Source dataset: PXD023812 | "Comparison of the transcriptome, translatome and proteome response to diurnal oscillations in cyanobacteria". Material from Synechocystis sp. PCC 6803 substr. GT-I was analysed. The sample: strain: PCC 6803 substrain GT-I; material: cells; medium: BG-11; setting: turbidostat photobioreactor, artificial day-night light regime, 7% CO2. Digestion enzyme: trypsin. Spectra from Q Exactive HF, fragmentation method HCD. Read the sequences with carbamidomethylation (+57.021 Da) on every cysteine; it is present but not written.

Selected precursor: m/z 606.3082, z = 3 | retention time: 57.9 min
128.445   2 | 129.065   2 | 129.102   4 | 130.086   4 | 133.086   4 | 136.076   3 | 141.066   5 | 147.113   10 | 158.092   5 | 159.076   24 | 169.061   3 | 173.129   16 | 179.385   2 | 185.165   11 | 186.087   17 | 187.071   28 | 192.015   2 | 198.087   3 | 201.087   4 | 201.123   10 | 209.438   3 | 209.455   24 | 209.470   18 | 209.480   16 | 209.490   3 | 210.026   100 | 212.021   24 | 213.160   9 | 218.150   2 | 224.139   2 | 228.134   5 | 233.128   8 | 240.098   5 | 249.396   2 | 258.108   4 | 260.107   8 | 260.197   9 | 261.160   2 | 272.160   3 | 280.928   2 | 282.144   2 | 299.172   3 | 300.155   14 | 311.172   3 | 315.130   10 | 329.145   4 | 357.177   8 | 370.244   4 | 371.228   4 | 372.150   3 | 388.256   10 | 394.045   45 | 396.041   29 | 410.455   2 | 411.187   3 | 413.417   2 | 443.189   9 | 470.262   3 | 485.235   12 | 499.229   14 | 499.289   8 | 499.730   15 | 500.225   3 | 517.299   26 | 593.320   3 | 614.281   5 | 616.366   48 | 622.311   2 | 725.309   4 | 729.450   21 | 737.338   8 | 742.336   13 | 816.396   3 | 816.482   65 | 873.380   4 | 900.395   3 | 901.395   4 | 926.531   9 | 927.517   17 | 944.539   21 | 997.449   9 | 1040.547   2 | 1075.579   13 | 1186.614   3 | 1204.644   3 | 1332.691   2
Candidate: DAINAEQMQSLVEQLK 0.99
Modifications: none; Mass error: -0.5 ppm; Bonds covered: 13 of 15; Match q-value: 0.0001; Taxon: Synechocystis sp.; Residues whose order the peaks leave open: D1-A2, N4-A5
Explained peaks:
147.113 y1
260.197 y2
388.256 y3
517.299 y4
616.366 y5
729.450 y6
816.482 y7
944.539 y8
1075.579 y9
1332.691 y11
187.071 b2
300.155 b3
485.235 b5
614.281 b6
742.336 b7
873.380 b8
129.102 y1-18
130.086 y1-17
370.244 y3-18
371.228 y3-17
499.289 y4-18
926.531 y8-18
927.517 y8-17
1186.614 y10-17
593.320 y10-18^2+
169.061 b2-18
282.144 b3-18
725.309 b7-17
159.076 a2
272.160 a3
158.092 internal-NA-28
173.129 internal-SL-28
185.165 internal-LV-28
186.087 internal-NA
201.087 internal-AE
201.123 internal-SL
213.160 internal-LV
228.134 internal-IN
240.098 internal-EQ-18
258.108 internal-EQ
260.107 internal-QM
299.172 internal-AIN
315.130 internal-NAE
329.145 internal-AEQ
357.177 internal-VEQ
443.189 internal-NAEQ
470.262 internal-LVEQ